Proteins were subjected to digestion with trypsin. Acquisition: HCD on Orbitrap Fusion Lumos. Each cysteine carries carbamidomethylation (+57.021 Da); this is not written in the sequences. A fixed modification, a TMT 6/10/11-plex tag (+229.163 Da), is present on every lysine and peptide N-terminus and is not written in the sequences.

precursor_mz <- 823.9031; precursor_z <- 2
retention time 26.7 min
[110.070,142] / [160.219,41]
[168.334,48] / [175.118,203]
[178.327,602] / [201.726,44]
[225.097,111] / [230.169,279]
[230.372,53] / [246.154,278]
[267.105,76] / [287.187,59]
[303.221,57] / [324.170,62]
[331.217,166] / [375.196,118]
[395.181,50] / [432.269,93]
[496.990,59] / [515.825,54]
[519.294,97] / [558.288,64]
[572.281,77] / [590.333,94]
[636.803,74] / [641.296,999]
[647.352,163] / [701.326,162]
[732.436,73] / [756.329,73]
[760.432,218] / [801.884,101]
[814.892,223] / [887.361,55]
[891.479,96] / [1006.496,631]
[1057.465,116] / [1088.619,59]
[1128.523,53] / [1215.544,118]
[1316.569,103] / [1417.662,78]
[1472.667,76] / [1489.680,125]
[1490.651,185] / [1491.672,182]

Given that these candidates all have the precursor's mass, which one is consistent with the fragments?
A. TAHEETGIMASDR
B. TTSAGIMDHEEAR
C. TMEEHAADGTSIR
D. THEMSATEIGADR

(B)
b and y ions matched in the spectrum: 4 for A, 21 for B, 5 for C and 4 for D.

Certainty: almost certain, 99%
Fragment ions: H immonium at 110.070, y_1+ at 175.118, intact tag at 230.169, y_2+ at 246.154, internal HE at 267.105, a_1+ at 303.221, b_1+ at 331.217, y_3+ at 375.196, b_2+ at 432.269, b_3+ at 519.294, b_9++ at 572.281, b_4+ at 590.333, b_10++ at 636.803, y_5+ at 641.296, b_5+ at 647.352, b_11++ at 701.326, a_6+ at 732.436, y_6+ at 756.329, b_6+ at 760.432, parent-H2O++ at 814.892, y_7+ at 887.361, b_7+ at 891.479, b_8+ at 1006.496, y_9+ at 1057.465, y_11+ at 1215.544, y_12+ at 1316.569, b_12+ at 1472.667